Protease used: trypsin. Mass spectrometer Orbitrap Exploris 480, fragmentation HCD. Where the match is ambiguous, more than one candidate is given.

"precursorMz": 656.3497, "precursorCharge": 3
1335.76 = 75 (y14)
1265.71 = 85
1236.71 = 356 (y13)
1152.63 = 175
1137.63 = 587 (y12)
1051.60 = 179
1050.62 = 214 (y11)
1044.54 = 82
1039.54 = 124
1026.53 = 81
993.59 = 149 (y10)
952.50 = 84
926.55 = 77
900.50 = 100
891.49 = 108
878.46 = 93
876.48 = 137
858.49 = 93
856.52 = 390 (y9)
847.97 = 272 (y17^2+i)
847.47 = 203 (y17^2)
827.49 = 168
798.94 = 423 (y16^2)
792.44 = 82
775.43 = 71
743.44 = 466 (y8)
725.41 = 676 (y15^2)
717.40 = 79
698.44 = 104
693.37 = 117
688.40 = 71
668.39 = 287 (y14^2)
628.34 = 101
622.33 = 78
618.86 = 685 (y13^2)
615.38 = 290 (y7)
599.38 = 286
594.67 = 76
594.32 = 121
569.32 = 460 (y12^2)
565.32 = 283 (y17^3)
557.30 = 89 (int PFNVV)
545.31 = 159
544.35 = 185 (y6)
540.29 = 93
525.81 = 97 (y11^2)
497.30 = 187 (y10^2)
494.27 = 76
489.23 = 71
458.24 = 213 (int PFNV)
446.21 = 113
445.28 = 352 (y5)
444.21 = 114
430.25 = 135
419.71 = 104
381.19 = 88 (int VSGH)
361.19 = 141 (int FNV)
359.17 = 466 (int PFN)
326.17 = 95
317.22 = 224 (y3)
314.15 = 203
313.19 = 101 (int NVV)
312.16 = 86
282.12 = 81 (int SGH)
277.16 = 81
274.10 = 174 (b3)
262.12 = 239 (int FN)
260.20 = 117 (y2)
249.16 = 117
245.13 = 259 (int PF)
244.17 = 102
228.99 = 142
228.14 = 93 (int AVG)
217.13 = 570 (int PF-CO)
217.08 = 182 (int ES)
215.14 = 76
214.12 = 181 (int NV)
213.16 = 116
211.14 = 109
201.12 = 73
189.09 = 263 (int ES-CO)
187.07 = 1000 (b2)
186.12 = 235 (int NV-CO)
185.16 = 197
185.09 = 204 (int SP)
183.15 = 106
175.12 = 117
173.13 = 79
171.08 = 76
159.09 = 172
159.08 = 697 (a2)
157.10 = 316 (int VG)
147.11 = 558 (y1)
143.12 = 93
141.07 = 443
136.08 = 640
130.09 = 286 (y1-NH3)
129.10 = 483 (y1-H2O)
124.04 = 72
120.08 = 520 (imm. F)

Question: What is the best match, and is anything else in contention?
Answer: GESPFNVVSGHLQAVGAGIK
Posterior probability: 0.99
Alternatives: none